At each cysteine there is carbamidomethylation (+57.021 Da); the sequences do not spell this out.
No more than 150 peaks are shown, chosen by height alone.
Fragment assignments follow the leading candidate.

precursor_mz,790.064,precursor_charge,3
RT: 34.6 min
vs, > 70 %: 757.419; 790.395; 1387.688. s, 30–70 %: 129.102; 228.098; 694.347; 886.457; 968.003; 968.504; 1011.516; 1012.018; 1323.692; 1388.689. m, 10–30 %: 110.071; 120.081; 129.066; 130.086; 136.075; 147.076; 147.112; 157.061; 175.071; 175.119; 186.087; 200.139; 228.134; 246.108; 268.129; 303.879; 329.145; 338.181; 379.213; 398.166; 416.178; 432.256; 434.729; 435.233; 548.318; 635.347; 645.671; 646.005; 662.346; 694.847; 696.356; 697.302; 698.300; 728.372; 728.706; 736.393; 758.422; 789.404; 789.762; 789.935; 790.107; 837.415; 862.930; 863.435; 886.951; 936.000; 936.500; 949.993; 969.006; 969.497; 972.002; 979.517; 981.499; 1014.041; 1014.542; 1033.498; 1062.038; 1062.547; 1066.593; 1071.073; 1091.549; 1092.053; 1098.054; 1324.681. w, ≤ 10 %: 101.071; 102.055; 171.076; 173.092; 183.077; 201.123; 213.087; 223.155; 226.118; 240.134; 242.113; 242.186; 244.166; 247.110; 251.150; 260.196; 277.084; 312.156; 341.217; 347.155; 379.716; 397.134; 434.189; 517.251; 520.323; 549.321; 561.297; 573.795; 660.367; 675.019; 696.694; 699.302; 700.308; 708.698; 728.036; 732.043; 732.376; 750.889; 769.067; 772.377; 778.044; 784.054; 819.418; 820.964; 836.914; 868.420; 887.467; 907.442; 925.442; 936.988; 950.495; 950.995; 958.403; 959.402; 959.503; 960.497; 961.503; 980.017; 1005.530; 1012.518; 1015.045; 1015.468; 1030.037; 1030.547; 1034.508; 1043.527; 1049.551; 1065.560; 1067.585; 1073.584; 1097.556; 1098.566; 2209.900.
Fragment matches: y1 +R = 175.119, y3 +KE = 432.256, y4 +E = 561.297, y5 +V = 660.367, y6 +P = 757.419, y6++ = 379.213, y7 +E = 886.457, y8 +M(ox) = 1033.498, y8++ = 517.251, y9++ +L = 573.795, y12 +PGS = 1387.688, y12++ = 694.347, y13++ +L = 750.889, y14++ +H = 819.418, y15++ +S = 862.930, y17++ +PI = 968.003, y18++ +S = 1011.516, y19++ +T = 1062.038, y20+++ +A = 732.043, b2 +SS = 175.071, b3 +A = 246.108, b4 +T = 347.155, b5 +S = 434.189, b9 = 868.420, b10 +L = 981.499, y7-H2O++ = 434.729, y8-CH4SO = 969.497, y12-CH4SO = 1323.692, y12-CH4SO++ = 662.346, y17-CH4SO++ = 936.000, y18-CH4SO++ = 979.517, y19-CH4SO++ = 1030.037, b2-H2O = 157.061, b3-H2O = 228.098, b4-H2O = 329.145, b5-H2O = 416.178, a2 = 147.076, parent-H2O+++ = 784.054, int AT = 173.092, int IS = 201.123, int HL-CO = 223.155, int PGS = 242.113, int HL = 251.150, int M(ox)E = 277.084, int ISH = 338.181, int PISH = 435.233, int PISHL = 548.318, imm(E) = 102.055, imm(H) = 110.071, b3 iso1 = 247.110, y6++ iso1 = 379.716, int PISHL iso1 = 549.321, y12++ iso1 = 694.847, y20+++ iso1 = 732.376, y6 iso1 = 758.422, y15++ iso1 = 863.435, y7 iso1 = 887.467, y17-CH4SO++ iso1 = 936.500, y17++ iso1 = 968.504, y17++ iso2 = 969.006, y18-CH4SO++ iso1 = 980.017, y18++ iso1 = 1012.018, y18++ iso2 = 1012.518, y19-CH4SO++ iso1 = 1030.547, y8 iso1 = 1034.508, y19++ iso1 = 1062.547, y12 iso1 = 1388.689
Assignment: SSATSPISHLPGSLM(ox)EPVEKER, near certain, 99%
Formula: C100H166N28O36S; Calculated monoisotopic mass: 2367.1740 Da; Bonds covered: 16 of 21; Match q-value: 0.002; Protein: FAST kinase domain-containing protein 4 (TBRG4, Q969Z0); Species: Homo sapiens

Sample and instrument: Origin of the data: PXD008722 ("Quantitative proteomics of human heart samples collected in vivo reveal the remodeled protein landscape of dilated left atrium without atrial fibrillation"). Sampled organism(s): Homo sapiens. Conditions of this sample: material: right atrium biopsy; clinical group: mitral valve regurgitation; fraction: 8. Peptides were generated by digestion with trypsin. Fragmentation was carried out by HCD, with Q Exactive as the instrument.